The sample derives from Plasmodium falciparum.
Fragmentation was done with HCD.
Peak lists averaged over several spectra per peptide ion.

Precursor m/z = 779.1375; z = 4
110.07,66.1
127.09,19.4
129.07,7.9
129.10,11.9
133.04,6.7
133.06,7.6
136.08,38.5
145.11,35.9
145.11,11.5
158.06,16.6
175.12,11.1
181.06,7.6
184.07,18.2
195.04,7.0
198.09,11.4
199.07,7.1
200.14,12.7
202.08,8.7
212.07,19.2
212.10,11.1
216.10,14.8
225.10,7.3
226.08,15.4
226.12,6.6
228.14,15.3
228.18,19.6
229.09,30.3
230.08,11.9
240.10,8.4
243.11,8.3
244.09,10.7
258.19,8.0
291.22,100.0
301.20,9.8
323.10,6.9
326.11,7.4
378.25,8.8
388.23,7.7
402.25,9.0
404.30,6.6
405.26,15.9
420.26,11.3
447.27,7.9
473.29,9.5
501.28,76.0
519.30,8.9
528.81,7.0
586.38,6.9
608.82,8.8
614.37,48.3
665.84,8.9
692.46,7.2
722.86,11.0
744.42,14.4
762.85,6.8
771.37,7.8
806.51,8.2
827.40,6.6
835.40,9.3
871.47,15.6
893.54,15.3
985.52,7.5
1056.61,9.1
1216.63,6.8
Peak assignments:
- y1, 291.22
- b3, 501.28
- b4, 614.37
- Imm-Y, 136.08
- tag ion, 145.11
- int NN, 229.09
- int SN-H2O, 184.07
- b6, 871.47
- int NE-H2O, 226.08
- y5, 893.54
- int NL, 228.14
- int NT, 216.10
- int NL-CO, 200.14
- int NT-H2O, 198.09
- y2, 420.26
- y9 2+, 722.86
- int NE, 244.09
- a3, 473.29
- y11-NH3 2+, 835.40
- y6, 1056.61
- y2-H2O, 402.25
- y8 2+, 665.84
- y7 2+, 608.82
- int SN, 202.08
- int QN, 243.11
- y4, 806.51
- b1, 258.19
- y5 2+, 447.27
- y10-NH3 2+, 771.37
- b7, 985.52
- y3, 692.46
- y6 2+, 528.81
- a4, 586.38
- y7, 1216.63
- Imm-C(cam), 133.04
Assignment: [iTRAQ4plex]-INEIEQNNLNTQNNNC[Carbamidomethyl]YSNK[iTRAQ4plex]EK[iTRAQ4plex]
Match confidence: 0.99
PTMs: an iTRAQ 4-plex tag on the N-terminus, carbamidomethylation on C16, an iTRAQ 4-plex tag on K20 and an iTRAQ 4-plex tag on K22
Chemical formula: C120[13C]9H209N38[15N]3O46S
Monoisotopic mass: 3112.5209 Da
Intensity explained: 64%
Bonds covered: 14 of 21
From protein: Uncharacterized protein PF13_0277 (PF13_0277, Q8IDG7)
Protein positions: 408-429
Species: Plasmodium falciparum
Residues the ladder does not order: N2-E3, E5-Q6, N8-N13